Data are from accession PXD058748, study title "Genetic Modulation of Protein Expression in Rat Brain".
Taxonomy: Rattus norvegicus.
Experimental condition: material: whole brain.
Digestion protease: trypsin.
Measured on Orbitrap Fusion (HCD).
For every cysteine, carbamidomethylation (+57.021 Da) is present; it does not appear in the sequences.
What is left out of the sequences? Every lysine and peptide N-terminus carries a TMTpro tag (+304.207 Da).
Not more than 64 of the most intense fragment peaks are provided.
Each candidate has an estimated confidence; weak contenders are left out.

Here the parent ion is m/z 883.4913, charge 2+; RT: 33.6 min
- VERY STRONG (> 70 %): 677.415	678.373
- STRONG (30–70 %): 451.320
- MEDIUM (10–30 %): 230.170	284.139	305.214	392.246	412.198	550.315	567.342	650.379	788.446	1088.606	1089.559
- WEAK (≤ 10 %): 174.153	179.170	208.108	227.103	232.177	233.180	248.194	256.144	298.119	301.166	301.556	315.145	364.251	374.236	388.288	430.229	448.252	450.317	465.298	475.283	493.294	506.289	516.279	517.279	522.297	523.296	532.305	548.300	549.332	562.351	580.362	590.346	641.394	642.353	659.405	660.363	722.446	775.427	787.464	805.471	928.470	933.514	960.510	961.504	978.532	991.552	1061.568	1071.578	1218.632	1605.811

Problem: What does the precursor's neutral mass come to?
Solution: M = (m/z − 1.00728) × 2 = 1764.968 Da.

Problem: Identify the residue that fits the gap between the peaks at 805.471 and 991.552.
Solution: Observed difference: 186.081. Matching residue: tryptophan (W). Residue mass: 186.079.

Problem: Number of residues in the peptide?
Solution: 10 residues long.

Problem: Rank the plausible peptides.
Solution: STGQPWQPEK (0.99)

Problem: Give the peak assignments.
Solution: 677.415 = y3+, 678.373 = b4+, 451.320 = y1+, 650.379 = a4+, 392.246 = b1+, 550.315 = b3+, 1088.606 = y6+, 305.214 = tag ion, 788.446 = y4-NH3+, 1089.559 = b7+, 412.198 = internal-QPW, 284.139 = internal-PW, 493.294 = b2+, 961.504 = b6+, 933.514 = a6+, 364.251 = a1+, 787.464 = y4-H2O+, 580.362 = y2+, 256.144 = internal-PW-CO, 659.405 = y3-H2O+, 660.363 = b4-H2O+, 775.427 = b5+, 475.283 = b2-H2O+, 805.471 = y4+, 1071.578 = y6-NH3+, 315.145 = internal-WQ, 1061.568 = a7+, 532.305 = b3-H2O+, 465.298 = a2+, 991.552 = y5+, 227.103 = internal-PE, 562.351 = y2-H2O+